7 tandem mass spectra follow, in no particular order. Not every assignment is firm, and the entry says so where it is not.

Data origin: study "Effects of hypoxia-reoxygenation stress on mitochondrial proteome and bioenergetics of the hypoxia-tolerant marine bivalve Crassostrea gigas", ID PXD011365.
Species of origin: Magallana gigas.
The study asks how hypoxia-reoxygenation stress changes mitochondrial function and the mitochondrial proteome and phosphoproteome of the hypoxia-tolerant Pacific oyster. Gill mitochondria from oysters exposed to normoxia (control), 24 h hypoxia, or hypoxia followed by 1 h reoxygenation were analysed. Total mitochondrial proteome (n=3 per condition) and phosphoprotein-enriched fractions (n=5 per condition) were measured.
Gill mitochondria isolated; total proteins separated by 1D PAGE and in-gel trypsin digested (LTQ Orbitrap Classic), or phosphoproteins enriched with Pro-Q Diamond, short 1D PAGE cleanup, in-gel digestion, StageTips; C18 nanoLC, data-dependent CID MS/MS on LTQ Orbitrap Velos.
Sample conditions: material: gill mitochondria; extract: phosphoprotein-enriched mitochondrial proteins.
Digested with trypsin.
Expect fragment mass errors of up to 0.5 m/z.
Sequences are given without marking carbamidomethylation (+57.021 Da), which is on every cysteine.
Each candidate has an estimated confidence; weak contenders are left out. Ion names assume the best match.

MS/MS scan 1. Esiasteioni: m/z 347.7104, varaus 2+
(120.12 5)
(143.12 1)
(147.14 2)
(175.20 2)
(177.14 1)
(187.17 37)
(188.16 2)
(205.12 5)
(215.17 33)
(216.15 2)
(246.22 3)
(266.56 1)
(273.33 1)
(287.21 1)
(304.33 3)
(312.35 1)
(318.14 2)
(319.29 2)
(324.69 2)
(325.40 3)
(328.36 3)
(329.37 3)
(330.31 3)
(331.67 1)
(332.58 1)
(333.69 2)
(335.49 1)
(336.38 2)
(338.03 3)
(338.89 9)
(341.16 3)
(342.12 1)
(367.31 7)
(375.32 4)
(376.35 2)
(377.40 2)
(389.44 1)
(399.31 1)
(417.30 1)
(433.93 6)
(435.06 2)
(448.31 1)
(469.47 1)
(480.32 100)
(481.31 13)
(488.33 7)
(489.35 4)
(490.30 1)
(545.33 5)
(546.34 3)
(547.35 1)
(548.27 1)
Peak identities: -
Putative peptide: not identified

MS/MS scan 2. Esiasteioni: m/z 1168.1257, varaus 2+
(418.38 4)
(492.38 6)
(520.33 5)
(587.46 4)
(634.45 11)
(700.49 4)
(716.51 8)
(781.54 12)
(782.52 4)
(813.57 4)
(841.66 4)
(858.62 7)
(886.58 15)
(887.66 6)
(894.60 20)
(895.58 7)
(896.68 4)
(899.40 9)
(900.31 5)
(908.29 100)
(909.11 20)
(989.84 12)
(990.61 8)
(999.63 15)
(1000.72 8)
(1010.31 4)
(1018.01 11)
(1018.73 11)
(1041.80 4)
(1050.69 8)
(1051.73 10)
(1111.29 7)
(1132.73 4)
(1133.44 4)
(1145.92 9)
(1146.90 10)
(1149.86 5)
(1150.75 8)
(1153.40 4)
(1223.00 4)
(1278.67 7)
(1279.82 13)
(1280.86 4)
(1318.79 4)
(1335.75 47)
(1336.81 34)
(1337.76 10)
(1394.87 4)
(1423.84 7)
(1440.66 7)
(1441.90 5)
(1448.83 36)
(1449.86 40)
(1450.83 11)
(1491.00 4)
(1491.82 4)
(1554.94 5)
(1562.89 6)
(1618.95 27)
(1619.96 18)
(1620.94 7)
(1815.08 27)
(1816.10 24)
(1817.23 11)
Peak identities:
418.38  y4
634.45  y6
894.60  y8
1050.69  y10
1278.67  y12
1335.75  y13
1448.83  y14
1618.95  y16
1815.08  y18
908.29  y18 2+
989.84  y19 2+
1018.01  y20 2+
1111.29  y21 2+
520.33  b4
716.51  b6
886.58  b8
999.63  b9
1318.79  y13-NH3
1423.84  b14-NH3
492.38  a4
858.62  a8
781.54  y7 or y15 2+
887.66  b8 isotope
895.58  y8 isotope
1000.72  b9 isotope
1336.81  y13 isotope
1449.86  y14 isotope
1619.96  y16 isotope
1816.10  y18 isotope
Putative peptide: LWGYPVGILGNNGVLFSESALK as its M+1 isotope
Confidence: fairly high
Order not shown by the fragments: P5-V6, G7-I8, G13-V14, L15-F16, S17-E18, S19-K22

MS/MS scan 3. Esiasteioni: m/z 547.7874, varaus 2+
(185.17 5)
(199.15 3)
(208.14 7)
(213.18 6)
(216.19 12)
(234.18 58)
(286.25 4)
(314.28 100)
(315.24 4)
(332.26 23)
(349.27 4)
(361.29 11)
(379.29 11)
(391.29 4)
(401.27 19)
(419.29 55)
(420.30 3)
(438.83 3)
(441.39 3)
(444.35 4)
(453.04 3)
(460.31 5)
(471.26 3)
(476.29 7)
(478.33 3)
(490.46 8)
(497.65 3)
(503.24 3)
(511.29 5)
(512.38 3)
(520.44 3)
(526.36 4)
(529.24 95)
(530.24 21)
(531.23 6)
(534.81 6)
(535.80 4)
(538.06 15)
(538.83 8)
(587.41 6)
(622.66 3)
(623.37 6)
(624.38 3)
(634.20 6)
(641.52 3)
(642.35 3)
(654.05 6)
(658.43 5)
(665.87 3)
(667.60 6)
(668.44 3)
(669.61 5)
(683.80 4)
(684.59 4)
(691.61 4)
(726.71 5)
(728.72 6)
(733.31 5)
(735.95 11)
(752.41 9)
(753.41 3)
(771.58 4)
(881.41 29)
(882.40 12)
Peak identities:
361.29  y2
460.31  y3
623.37  y4
752.41  y5
881.41  y6
213.18  b2
471.26  b4
733.31  b6
185.17  a2
314.28  a3
538.06  parent-H2O 2+
624.38  y4 isotope
753.41  y5 isotope
882.40  y6 isotope
Putative peptide: VLEEYVWR as its M+1 isotope
Confidence: low
Other possibilities: VIDIQM(+15.99)FGR, very low
The fragments do not clearly separate these candidates.

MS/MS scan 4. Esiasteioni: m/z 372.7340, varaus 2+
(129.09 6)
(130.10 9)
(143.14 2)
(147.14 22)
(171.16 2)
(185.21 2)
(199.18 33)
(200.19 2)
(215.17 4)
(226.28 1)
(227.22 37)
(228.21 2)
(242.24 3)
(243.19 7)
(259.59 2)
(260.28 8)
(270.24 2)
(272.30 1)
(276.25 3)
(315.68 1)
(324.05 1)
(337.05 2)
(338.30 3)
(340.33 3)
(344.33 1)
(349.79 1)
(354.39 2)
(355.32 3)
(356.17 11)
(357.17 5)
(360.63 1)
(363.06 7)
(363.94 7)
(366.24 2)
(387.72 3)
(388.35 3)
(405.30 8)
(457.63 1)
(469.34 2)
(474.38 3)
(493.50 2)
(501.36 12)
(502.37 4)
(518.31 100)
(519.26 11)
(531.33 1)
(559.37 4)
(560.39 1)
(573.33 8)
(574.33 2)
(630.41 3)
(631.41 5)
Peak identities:
147.14  y1
388.35  y3
242.24  b3
129.09  y1-H2O
130.10  y1-NH3
Putative peptide: GIADLKK
Confidence: very low
Other possibilities: LEGGLKK, very low; AGIDKLK, very low; ELGGKLK, very low
The fragments do not clearly separate these candidates.

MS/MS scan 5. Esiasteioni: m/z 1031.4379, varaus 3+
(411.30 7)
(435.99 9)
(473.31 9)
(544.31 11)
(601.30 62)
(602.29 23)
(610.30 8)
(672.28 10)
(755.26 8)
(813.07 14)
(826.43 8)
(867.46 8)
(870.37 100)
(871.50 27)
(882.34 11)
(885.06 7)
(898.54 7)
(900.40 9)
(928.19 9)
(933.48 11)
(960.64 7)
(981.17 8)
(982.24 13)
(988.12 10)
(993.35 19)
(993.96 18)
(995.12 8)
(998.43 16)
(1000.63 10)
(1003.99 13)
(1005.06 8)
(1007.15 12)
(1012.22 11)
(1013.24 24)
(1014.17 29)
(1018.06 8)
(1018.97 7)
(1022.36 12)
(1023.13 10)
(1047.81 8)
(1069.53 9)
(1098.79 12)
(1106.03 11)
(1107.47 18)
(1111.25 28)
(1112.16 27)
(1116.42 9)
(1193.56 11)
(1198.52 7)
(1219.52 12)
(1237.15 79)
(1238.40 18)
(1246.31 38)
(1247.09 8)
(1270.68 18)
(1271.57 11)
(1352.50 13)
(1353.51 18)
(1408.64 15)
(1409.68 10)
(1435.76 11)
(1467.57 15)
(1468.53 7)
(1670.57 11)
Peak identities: -
Putative peptide: unknown

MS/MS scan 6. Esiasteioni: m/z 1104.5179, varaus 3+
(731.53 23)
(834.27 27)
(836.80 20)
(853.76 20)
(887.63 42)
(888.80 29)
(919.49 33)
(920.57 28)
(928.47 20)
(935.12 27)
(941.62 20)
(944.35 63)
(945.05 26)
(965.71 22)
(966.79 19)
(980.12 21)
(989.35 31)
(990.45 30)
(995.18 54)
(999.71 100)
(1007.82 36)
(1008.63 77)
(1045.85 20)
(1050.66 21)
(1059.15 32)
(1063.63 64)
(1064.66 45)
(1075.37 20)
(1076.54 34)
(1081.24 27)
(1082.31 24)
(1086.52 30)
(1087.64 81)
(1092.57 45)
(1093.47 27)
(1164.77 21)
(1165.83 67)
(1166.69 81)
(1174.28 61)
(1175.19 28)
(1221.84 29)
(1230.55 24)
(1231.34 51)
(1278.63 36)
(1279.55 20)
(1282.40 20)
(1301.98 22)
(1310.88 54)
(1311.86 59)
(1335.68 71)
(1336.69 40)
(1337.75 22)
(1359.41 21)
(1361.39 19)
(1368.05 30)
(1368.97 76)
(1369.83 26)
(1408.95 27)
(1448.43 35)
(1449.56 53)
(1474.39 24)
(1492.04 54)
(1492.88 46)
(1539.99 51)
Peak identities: -
Putative peptide: no peptide assigned

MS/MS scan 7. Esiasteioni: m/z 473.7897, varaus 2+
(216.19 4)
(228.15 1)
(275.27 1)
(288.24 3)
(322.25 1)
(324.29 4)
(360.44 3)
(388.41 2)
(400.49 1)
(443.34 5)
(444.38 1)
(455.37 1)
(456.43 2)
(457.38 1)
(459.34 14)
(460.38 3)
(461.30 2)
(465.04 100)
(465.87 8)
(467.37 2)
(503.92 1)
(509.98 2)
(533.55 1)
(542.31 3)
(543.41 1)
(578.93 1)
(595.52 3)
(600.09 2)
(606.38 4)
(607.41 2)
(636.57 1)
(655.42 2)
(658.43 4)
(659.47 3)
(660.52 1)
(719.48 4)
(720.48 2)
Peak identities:
388.41  y3
459.34  y4
606.38  y5
719.48  y6
360.44  y6 2+
324.29  b3-NH3
542.31  b5-NH3
465.04  parent-H2O 2+
543.41  b5-NH3 isotope
607.41  y5 isotope
720.48  y6 isotope
Putative peptide: QVLFAIQK
Confidence: fairly high
Order not shown by the fragments: Q1-V2, I6-K8